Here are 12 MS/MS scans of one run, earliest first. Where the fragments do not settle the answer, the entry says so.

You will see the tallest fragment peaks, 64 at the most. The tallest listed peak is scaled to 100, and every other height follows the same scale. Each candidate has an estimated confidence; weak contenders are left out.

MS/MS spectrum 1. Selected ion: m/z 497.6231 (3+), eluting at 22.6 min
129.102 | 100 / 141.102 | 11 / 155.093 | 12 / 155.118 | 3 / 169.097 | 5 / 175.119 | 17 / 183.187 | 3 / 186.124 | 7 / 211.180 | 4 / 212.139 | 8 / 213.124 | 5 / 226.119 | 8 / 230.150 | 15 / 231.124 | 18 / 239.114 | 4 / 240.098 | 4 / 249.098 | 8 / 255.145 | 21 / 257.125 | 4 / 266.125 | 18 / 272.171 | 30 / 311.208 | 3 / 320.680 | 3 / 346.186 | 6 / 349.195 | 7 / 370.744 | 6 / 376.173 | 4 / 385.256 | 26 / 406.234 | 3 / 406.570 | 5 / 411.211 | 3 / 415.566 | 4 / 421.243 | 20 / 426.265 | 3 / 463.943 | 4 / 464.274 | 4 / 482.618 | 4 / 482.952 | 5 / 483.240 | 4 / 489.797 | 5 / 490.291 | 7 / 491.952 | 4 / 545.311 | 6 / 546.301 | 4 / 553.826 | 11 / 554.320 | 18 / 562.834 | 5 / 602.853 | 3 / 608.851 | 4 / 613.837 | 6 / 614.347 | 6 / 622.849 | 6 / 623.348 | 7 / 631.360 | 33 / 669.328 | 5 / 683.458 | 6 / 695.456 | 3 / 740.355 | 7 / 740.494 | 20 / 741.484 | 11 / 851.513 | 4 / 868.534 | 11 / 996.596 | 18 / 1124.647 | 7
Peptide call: TKHQQQGK(cam)LLPR
Match probability: 70%
What each peak is: 175.12 = y1; 212.14 = b2-H2O; 213.12 = b2-NH3; 230.15 = b2; 255.15 = y2-NH3; 257.13 = internal-QQ; 266.13 = internal-HQ; 272.17 = y2; 349.20 = b3-H2O; 370.74 = y6^2; 385.26 = y3; 421.24 = y10^3; 426.27 = y7-NH3^2; 463.94 = y11^3; 464.27 = y11^3+i; 490.29 = y8-NH3^2; 491.95 = p-NH3^3; 554.32 = y9-NH3^2; 562.83 = y9^2; 622.85 = y10-NH3^2; 623.35 = y10-NH3^2+i; 631.36 = y10^2; 683.46 = y5; 851.51 = y7-NH3; 868.53 = y7; 996.60 = y8; 1124.65 = y9

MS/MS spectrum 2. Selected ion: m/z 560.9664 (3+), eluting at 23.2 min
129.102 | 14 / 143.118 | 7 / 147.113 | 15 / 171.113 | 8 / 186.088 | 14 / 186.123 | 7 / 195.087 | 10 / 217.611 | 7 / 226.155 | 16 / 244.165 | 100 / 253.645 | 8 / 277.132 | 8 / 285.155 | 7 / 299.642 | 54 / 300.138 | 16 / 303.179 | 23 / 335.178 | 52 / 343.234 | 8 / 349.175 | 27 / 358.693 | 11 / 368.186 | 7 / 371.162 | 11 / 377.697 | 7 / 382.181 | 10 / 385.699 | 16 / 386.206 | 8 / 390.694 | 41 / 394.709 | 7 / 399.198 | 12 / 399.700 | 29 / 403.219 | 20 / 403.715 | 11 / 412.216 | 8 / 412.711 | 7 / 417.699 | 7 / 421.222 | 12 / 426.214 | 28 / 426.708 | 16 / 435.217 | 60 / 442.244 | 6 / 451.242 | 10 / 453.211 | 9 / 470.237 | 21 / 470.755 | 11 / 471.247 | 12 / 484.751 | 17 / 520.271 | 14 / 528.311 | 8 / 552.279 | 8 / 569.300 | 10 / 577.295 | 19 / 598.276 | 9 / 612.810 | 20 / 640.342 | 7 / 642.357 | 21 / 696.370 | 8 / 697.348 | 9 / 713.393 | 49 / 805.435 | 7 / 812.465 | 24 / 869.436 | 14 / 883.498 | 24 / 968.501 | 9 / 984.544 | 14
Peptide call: HGAK(cam)M(ox)VTAVANANVPK
Match probability: 60%
Other contenders: H(cam)GAKM(ox)VTAVANANVPK 10%
Too few site-determining ions to place the modification firmly.
What each peak is (top candidate): 129.10 = y1-H2O; 143.12 = internal-AV-CO; 147.11 = y1; 171.11 = internal-AV; 186.09 = internal-AN; 195.09 = b2; 217.61 = b4-NH3^2; 226.16 = y2-H2O; 244.17 = y2; 285.16 = internal-VAN; 299.64 = b5^2; 343.23 = y3; 349.18 = b6^2; 390.69 = b7-H2O^2; 399.20 = internal-NANV; 399.70 = b7^2; 426.21 = b8-H2O^2; 426.71 = b8-NH3^2; 435.22 = b8^2; 451.24 = b4; 484.75 = b9^2; 520.27 = b10^2; 528.31 = y5; 577.30 = b11^2; 598.28 = b5; 612.81 = b12^2; 642.36 = y6; 696.37 = y7-NH3; 697.35 = b6; 713.39 = y7; 805.44 = b8-CH4SO; 812.47 = y8; 869.44 = b8; 883.50 = y9; 968.50 = b9; 984.54 = y10

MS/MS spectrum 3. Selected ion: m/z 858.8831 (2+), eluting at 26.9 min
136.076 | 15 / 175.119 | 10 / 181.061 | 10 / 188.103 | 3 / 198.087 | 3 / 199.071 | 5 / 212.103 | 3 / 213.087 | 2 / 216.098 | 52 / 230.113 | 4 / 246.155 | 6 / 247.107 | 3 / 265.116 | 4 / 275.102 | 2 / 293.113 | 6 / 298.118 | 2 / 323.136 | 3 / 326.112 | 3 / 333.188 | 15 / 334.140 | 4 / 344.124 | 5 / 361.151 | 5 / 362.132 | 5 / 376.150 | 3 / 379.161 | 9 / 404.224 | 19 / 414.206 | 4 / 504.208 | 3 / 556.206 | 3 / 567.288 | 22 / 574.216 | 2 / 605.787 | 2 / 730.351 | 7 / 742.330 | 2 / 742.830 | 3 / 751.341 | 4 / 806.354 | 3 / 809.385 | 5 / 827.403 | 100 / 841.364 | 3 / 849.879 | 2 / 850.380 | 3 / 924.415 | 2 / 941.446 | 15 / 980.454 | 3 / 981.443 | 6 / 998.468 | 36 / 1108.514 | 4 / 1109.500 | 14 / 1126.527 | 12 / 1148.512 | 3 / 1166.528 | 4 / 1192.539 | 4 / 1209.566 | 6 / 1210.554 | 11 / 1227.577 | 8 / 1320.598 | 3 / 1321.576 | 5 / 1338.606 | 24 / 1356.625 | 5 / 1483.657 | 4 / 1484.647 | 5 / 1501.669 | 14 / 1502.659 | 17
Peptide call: SQYE(-h2o)TQGNPYYASAR
Match probability: 50%
Other contenders: SQYET(-h2o)QGNPYYASAR 40%
Too few site-determining ions to place the modification firmly.
What each peak is (top candidate): 136.08 = immonium Y; 175.12 = y1; 188.10 = a2; 198.09 = b2-H2O; 199.07 = b2-NH3; 212.10 = internal-NP; 213.09 = internal-E(-h2o)T; 216.10 = b2; 230.11 = internal-TQ; 246.16 = y2; 247.11 = internal-YE(-h2o)-CO; 275.10 = internal-YE(-h2o); 333.19 = y3; 361.15 = b3-H2O; 362.13 = b3-NH3; 376.15 = internal-YE(-h2o)T; 379.16 = b3; 404.22 = y4; 414.21 = y7^2; 504.21 = internal-QYE(-h2o)T; 567.29 = y5; 574.22 = b5-NH3; 730.35 = y6; 742.33 = y13-H2O^2; 742.83 = y13-NH3^2; 751.34 = y13^2; 827.40 = y7; 849.88 = p-H2O^2; 850.38 = p-H2O^2+i; 924.42 = y8-NH3; 941.45 = y8; 980.45 = y9-H2O; 981.44 = y9-NH3; 998.47 = y9; 1108.51 = y10-H2O; 1109.50 = y10-NH3; 1126.53 = y10; 1209.57 = y11-H2O; 1210.55 = y11-NH3; 1227.58 = y11; 1320.60 = y12-H2O; 1321.58 = y12-NH3; 1338.61 = y12; 1483.66 = y13-H2O; 1484.65 = y13-NH3; 1501.67 = y13

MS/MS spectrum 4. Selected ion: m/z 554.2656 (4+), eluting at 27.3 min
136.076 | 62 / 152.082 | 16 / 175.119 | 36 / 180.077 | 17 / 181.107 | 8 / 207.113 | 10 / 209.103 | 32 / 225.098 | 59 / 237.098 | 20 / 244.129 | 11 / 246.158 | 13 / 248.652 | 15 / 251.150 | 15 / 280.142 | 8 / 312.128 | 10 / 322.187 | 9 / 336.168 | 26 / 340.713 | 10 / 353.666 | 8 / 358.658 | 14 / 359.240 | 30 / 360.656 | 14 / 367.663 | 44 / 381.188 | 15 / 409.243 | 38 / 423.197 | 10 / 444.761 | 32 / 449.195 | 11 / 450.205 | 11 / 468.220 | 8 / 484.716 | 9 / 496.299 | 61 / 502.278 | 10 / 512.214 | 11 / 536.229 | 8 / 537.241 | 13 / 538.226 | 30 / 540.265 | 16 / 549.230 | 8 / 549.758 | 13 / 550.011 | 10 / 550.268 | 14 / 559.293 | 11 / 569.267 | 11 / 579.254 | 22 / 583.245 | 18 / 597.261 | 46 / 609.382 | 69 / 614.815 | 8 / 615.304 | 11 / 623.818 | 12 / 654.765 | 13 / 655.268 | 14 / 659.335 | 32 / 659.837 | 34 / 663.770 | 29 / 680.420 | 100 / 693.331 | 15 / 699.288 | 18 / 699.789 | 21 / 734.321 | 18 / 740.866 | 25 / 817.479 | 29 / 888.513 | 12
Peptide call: no peptide assigned

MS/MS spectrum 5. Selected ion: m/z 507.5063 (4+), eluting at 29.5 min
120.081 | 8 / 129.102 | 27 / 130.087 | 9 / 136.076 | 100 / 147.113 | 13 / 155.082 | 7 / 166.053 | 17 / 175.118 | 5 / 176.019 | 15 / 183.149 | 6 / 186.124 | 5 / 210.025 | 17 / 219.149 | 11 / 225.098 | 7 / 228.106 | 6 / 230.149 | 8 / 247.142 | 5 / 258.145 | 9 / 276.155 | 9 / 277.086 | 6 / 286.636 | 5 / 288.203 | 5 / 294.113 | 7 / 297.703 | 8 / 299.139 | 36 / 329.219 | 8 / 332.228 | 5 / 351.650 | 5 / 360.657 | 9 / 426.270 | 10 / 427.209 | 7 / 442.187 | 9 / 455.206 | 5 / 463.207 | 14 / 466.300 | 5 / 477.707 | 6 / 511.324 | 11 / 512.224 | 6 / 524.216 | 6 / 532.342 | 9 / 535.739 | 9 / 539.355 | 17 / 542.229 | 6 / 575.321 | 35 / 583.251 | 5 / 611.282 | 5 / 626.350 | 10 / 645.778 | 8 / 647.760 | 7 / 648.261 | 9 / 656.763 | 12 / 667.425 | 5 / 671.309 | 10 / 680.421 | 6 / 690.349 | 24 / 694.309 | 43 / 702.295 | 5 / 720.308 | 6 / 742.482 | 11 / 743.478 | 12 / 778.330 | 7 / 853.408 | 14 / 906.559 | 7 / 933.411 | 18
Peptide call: TKVPLTPGYHGVEQS(fo)EEK
Match probability: 80%
What each peak is: 129.10 = y1-H2O; 130.09 = y1-NH3; 136.08 = immonium Y; 147.11 = y1; 230.15 = b2; 258.15 = y2-H2O; 276.16 = y2; 329.22 = b3; 426.27 = b4; 455.21 = internal-PGYH; 463.21 = y12^3; 512.22 = internal-PGYHG; 535.74 = y9^2; 539.36 = b5; 645.78 = y11^2; 694.31 = y12^2; 933.41 = y8

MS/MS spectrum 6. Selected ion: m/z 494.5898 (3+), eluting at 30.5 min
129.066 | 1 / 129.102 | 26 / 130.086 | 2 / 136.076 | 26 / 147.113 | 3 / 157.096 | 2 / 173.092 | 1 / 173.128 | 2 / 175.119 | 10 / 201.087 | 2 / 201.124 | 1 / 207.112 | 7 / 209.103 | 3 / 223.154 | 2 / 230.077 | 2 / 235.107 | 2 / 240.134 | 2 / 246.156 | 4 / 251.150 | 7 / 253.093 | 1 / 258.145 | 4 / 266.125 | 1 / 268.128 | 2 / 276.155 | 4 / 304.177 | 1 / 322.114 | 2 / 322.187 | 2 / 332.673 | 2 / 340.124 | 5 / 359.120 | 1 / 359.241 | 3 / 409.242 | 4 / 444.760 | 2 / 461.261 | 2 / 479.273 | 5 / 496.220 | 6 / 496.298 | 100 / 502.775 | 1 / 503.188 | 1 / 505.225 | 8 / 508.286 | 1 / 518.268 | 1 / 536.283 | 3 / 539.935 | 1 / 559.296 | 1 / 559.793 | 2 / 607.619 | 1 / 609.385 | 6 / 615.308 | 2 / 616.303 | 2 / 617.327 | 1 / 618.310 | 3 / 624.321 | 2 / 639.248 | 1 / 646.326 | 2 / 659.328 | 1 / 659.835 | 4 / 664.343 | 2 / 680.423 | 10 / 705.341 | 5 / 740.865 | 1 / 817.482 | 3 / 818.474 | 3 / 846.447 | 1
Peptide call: (fo)-EKIHQISLGGDEK
Match probability: 30%
Other contenders: EK(fo)IHQISLGGDEK 10%
Too few site-determining ions to place the modification firmly.
What each peak is (top candidate): 129.10 = y1-H2O; 130.09 = y1-NH3; 147.11 = y1; 258.15 = a2; 268.13 = b2-H2O; 276.16 = y2; 332.67 = b5^2; 505.23 = y5; 508.29 = a4; 518.27 = b4-H2O; 536.28 = b4; 618.31 = y6; 646.33 = b5-H2O; 659.33 = b12-H2O^2; 664.34 = b5; 705.34 = y7; 846.45 = b7-H2O

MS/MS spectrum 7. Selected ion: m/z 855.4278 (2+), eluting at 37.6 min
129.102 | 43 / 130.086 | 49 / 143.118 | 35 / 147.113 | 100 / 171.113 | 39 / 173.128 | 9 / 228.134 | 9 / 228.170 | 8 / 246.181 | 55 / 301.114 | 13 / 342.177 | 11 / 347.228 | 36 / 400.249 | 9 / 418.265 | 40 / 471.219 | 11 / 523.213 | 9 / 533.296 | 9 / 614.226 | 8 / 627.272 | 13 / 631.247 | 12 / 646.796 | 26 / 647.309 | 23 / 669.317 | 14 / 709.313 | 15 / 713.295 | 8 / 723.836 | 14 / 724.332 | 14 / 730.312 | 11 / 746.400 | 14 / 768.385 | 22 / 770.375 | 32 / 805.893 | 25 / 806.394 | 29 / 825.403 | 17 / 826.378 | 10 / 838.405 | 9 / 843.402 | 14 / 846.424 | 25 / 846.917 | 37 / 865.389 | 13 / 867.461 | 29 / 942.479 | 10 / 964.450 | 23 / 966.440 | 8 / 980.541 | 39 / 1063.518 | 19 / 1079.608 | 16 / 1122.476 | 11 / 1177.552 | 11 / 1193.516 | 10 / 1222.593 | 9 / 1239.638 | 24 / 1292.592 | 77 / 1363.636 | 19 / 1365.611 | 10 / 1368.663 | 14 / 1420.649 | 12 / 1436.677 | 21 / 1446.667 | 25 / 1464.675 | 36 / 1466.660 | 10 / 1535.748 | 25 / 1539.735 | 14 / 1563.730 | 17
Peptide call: unassigned

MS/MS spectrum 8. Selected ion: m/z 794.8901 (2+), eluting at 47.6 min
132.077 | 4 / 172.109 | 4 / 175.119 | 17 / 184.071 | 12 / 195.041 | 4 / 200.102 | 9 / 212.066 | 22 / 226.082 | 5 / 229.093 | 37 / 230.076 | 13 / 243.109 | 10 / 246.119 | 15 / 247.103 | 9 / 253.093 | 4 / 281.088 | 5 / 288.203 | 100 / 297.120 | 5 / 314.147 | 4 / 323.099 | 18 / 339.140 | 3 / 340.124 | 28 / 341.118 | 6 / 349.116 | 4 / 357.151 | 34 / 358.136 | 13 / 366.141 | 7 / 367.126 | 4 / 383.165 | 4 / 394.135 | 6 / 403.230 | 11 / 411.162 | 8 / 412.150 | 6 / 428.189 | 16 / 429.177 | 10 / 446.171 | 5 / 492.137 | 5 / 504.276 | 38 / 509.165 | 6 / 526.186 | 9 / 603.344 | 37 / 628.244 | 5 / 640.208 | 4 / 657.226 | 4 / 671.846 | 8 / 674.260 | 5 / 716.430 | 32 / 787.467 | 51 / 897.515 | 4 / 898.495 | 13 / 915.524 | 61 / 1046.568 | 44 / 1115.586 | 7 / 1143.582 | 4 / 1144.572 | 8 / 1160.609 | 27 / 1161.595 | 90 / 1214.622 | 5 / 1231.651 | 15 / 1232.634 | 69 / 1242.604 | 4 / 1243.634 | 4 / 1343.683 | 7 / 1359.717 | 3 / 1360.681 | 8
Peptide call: NNQAN(deam)MQALVTDLR
Match probability: 98%
Share of listed intensity explained: 77%
Bonds covered: 12 of 13
What each peak is: 172.11 = internal-QA-CO; 175.12 = y1; 200.10 = internal-QA; 212.07 = b2-NH3; 229.09 = b2; 243.11 = internal-NQ; 288.20 = y2; 314.15 = internal-NQA; 339.14 = b3-H2O; 340.12 = b3-NH3; 357.15 = b3; 403.23 = y3; 411.16 = b4-NH3; 428.19 = b4; 446.17 = internal-QAN(deam)M; 504.28 = y4; 526.19 = b5-NH3; 603.34 = y5; 657.23 = b6-NH3; 671.85 = y12-H2O^2; 674.26 = b6; 716.43 = y6; 787.47 = y7; 897.52 = y8-H2O; 898.50 = y8-NH3; 915.52 = y8; 1046.57 = y9; 1143.58 = y10-H2O; 1144.57 = y10-NH3; 1161.60 = y10; 1214.62 = y11-H2O; 1232.63 = y11; 1360.68 = y12

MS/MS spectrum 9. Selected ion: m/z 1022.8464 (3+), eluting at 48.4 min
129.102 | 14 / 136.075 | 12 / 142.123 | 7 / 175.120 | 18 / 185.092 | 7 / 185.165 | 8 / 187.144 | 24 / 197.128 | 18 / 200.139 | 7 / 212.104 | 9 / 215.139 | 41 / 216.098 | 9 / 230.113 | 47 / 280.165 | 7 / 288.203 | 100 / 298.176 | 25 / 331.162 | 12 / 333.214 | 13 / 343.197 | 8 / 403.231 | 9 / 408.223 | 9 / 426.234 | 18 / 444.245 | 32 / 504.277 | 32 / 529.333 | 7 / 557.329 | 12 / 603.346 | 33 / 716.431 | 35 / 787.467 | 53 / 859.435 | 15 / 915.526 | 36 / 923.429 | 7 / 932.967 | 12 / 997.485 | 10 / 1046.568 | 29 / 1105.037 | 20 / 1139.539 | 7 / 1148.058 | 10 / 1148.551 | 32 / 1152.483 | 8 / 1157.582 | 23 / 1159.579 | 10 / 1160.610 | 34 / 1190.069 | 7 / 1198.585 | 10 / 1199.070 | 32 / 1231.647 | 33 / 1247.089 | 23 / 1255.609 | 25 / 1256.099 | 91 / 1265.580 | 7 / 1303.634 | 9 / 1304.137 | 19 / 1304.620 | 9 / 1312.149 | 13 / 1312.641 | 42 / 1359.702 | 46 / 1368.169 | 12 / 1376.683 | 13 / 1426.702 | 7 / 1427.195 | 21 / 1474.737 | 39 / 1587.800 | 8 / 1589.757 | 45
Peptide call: LTTQINTSSQEFKNN(deam)QANMQALVTDLR
Match probability: 75%
Other contenders: LTTQINTSSQ(deam)EFKNNQANMQALVTDLR 15%
Too few site-determining ions to place the modification firmly.
What each peak is (top candidate): 175.12 = y1; 187.14 = a2; 197.13 = b2-H2O; 212.10 = internal-TQ-H2O; 215.14 = b2; 216.10 = internal-NT; 230.11 = internal-TQ; 288.20 = y2; 298.18 = b3-H2O; 331.16 = internal-TTQ; 343.20 = internal-TQI; 403.23 = y3; 426.23 = b4-H2O; 444.25 = b4; 504.28 = y4; 529.33 = a5; 557.33 = b5; 603.35 = y5; 716.43 = y6; 787.47 = y7; 915.53 = y8; 1046.57 = y9; 1139.54 = y20-NH3^2; 1148.06 = y20^2; 1160.61 = y10; 1190.07 = y21-NH3^2; 1198.59 = y21^2; 1231.65 = y11; 1247.09 = y22-NH3^2; 1255.61 = y22^2; 1303.63 = y23-NH3^2; 1304.14 = y23-NH3^2+i; 1312.15 = y23^2; 1359.70 = y12; 1426.70 = y25^2; 1427.20 = y25^2+i; 1474.74 = y13

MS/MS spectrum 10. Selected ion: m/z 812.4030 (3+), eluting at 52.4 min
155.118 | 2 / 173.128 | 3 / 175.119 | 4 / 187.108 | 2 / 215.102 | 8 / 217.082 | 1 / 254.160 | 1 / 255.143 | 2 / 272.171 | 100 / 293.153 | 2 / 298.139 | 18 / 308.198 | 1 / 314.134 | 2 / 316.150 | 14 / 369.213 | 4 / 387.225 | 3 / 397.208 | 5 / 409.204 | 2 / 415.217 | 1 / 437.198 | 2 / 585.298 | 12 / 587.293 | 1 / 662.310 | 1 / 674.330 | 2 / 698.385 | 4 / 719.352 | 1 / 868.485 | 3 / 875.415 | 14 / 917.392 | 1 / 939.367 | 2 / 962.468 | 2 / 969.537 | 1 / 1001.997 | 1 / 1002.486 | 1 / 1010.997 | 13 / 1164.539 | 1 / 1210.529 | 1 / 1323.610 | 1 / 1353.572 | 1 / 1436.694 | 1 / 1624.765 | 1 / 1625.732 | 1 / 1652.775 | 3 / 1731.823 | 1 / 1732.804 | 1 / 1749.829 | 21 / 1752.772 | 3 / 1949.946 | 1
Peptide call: VDTVPPLYDSEDLTGIIPTDPR + a sodium ion in place of a proton (+21.982 Da) (site open)
Match probability: 90%
What each peak is: 175.12 = y1; 187.11 = a2; 215.10 = b2; 217.08 = internal-DT; 254.16 = y2-H2O; 255.14 = y2-NH3; 272.17 = y2; 293.15 = y5^2; 298.14 = b3-H2O; 308.20 = internal-PPL; 314.13 = internal-PTD; 316.15 = b3; 387.23 = a4; 397.21 = b4-H2O; 415.22 = b4; 585.30 = y5; 698.39 = y6; 868.49 = y8; 962.47 = y17^2; 969.54 = y9; 1002.00 = y18-H2O^2; 1002.49 = y18-NH3^2; 1011.00 = y18^2; 1353.57 = b12

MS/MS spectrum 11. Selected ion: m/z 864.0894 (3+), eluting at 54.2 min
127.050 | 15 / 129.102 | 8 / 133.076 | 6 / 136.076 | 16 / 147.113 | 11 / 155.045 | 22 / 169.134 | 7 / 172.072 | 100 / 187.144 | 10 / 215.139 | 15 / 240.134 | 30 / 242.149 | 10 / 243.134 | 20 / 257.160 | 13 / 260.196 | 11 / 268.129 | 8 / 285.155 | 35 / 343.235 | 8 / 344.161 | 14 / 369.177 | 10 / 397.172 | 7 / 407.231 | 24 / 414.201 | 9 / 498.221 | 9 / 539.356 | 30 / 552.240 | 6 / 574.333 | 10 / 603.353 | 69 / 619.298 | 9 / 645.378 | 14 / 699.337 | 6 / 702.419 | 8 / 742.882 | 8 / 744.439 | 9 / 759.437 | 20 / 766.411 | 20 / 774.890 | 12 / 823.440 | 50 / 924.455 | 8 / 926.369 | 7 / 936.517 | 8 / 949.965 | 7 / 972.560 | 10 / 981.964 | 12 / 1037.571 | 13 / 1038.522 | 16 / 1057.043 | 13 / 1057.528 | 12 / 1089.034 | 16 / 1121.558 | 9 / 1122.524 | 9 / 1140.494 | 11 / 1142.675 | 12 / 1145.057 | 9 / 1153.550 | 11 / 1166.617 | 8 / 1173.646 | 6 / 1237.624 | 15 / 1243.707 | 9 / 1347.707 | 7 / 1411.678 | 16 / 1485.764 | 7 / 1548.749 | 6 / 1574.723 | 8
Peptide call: GNLETIDDALHC(pam)AETLGYPVM(ox)LK
Match probability: 70%
What each peak is: 129.10 = y1-H2O; 136.08 = immonium Y; 147.11 = y1; 155.05 = b2-NH3; 172.07 = b2; 187.14 = internal-TI-CO; 215.14 = internal-TI; 243.13 = internal-LE; 257.16 = a3; 260.20 = y2; 268.13 = b3-NH3; 285.16 = b3; 343.24 = y3-CH4SO; 344.16 = internal-PVM(ox); 397.17 = b4-NH3; 407.23 = y3; 414.20 = b4; 498.22 = b5-NH3; 539.36 = y5-CH4SO; 603.35 = y5; 702.42 = y6-CH4SO; 742.88 = y13-CH4SO^2; 759.44 = y7-CH4SO; 766.41 = y6; 774.89 = y13^2; 823.44 = y7; 924.46 = y16^2; 936.52 = y8; 949.97 = y17-CH4SO^2; 981.96 = y17^2; 1037.57 = y9; 1038.52 = y18^2; 1089.03 = y19^2; 1121.56 = y20-CH4SO^2; 1145.06 = y20-NH3^2; 1153.55 = y20^2; 1166.62 = y10; 1173.65 = y11-CH4SO; 1411.68 = y12; 1548.75 = y13

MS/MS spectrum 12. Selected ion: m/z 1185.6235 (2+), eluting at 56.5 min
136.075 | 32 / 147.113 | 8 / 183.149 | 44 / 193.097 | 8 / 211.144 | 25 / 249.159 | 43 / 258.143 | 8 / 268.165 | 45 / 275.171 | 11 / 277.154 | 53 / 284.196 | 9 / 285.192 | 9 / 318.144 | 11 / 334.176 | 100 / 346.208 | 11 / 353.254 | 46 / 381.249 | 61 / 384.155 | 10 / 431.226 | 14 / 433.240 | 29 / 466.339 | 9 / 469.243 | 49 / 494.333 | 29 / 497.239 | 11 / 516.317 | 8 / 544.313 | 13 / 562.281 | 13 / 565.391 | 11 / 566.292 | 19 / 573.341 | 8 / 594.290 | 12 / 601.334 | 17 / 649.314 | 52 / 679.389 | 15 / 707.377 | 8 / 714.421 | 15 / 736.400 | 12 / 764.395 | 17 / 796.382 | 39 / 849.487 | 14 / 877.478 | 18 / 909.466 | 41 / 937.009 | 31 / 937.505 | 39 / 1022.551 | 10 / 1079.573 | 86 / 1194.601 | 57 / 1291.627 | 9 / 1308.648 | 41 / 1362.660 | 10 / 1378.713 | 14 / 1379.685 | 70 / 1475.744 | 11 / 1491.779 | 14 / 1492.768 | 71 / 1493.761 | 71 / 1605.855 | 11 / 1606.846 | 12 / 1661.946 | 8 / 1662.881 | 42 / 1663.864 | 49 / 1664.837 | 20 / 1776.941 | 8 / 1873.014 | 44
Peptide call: LYGYPIGIIANN(deam)GILFSESAQK selected as M+1
Match probability: 90%
Share of listed intensity explained: 83%
Bonds covered: 20 of 21
What each peak is: 136.08 = immonium Y; 147.11 = y1; 183.15 = internal-PI-CO; 211.14 = internal-PI; 249.16 = a2; 258.14 = y2-NH3; 268.17 = internal-PIG; 275.17 = y2; 277.15 = b2; 284.20 = internal-IGI; 318.14 = internal-GYP; 334.18 = b3; 346.21 = y3; 381.25 = internal-PIGI; 384.16 = internal-YGY; 431.23 = internal-GYPI; 433.24 = y4; 469.24 = a4; 494.33 = internal-PIGII; 497.24 = b4; 562.28 = y5; 594.29 = b5; 649.31 = y6; 707.38 = b6; 736.40 = a7; 764.40 = b7; 796.38 = y7; 849.49 = a8; 877.48 = b8; 909.47 = y8; 937.01 = y18^2; 937.51 = y18^2+i; 1022.55 = y9; 1079.57 = y10; 1194.60 = y11; 1291.63 = y12-NH3; 1308.65 = y12; 1362.66 = y13-NH3; 1379.69 = y13; 1475.74 = y14-NH3; 1492.77 = y14; 1493.76 = y14+i; 1605.86 = y15; 1606.85 = y15+i; 1662.88 = y16; 1873.01 = y18

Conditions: The study covers Legionella pneumophila subsp. pneumophila and Legionella pneumophila subsp. pneumophila str. Philadelphia 1. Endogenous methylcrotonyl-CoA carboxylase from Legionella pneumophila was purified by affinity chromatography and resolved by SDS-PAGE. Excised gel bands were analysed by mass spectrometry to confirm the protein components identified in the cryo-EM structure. Conditions of this sample: strain: Philadelphia 1 (ATCC 33152); extract: StrepXT affinity purification, SDS-PAGE gel band. Proteins were subjected to digestion with trypsin. Data acquired on Orbitrap Exploris 240.